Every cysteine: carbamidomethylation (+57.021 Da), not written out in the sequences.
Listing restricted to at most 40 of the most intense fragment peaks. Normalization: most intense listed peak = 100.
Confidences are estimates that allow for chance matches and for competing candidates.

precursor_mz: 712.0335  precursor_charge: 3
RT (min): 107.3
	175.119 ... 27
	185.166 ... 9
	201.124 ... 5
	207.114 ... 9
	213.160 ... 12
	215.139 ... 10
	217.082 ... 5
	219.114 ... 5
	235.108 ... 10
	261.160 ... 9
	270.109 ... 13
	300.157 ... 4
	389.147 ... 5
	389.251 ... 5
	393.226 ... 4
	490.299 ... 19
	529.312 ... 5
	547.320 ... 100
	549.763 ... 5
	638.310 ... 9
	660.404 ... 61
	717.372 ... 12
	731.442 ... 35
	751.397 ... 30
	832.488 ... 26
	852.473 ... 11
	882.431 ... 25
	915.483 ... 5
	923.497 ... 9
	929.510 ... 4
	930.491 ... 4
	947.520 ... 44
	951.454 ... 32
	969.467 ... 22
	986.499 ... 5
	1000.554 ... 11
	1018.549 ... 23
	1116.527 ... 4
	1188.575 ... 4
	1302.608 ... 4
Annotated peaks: 175.119: y1 +R; 389.251: y3 +TI; 490.299: y4 +T; 547.320: y5 +G; 660.404: y6 +L; 731.442: y7 +A; 832.488: y8 +T; 947.520: y9 +D; 1018.549: y10 +A; 393.226: b4; 638.310: b7 +GGM; 751.397: b8 +L; 882.431: b9 +M; 969.467: b10 +S; 1116.527: b11 +F; 1302.608: b13 +AD; 529.312: y5-H2O; 929.510: y9-H2O; 930.491: y9-NH3; 1000.554: y10-H2O; 951.454: b10-H2O; 549.763: b11-H2O++; 207.114: internal-SF-CO; 215.139: internal-TI; 217.082: internal-DT; 219.114: internal-FA; 235.108: internal-SF
Match: GVVHGGMLMSFADTALGTTIR
Probability correct: 99%
Elemental formula: C92H152N26O28S2
Monoisotopic mass: 2133.0711 Da
Matched intensity: 84%
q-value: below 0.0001
Protein match: Thioesterase superfamily protein (Pden_3220, A1B707)
Protein positions: 53-73
Taxon: Paracoccus denitrificans
Neutral mass: 2133.079 Da
Order not fixed by the main ion series: G1-H4, G5-M7, T19-I20

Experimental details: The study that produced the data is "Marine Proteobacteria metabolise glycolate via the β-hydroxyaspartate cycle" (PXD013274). The origin of the sample is Paracoccus denitrificans PD1222. Sample details: strain: PD1222; material: cells; time: mid-exponential phase; extract: SDS lysate, tryptic peptides (SP3). Digest: trypsin. For these measurements the instrument was Q Exactive.